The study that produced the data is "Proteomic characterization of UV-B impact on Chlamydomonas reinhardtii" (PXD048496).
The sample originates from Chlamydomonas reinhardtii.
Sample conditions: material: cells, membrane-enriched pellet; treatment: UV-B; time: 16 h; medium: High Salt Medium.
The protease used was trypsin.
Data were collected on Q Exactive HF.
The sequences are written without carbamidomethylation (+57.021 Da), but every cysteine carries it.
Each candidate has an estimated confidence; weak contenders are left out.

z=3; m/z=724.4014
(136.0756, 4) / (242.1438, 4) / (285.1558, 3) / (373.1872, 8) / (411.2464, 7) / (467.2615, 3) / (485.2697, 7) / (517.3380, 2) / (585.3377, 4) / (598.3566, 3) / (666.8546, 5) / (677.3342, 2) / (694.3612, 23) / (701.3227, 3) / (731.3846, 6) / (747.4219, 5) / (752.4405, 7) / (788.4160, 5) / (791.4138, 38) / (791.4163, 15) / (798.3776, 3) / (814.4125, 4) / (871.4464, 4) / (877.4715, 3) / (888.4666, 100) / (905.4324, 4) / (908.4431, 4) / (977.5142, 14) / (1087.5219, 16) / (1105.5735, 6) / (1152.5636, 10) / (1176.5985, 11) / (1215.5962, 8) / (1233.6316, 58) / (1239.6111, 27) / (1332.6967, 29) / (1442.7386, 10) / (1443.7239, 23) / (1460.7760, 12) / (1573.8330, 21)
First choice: LSGGVAIIQVGAQTETELKEK 0.99
Modifications: none
Molecular formula: C94H163N25O33
Error: -1.0 ppm
Intensity explained: 41%
Cleavages seen: 10 of 20
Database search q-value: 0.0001
Neutral mass: 2170.182 Da
Order taken from the database: L1-A6, T14-E15, T16-E17, L18-K21
Peak identities:
- internal QVG, 285.1558
- b6-H2O, 467.2615
- b6, 485.2697
- y4, 517.3380
- b7, 598.3566
- y12 2+, 666.8546
- y6, 747.4219
- y8, 977.5142
- y9, 1105.5735
- y10, 1176.5985
- y11, 1233.6316
- y12, 1332.6967
- y13-H2O, 1442.7386
- y13-NH3, 1443.7239
- y13, 1460.7760
- y14, 1573.8330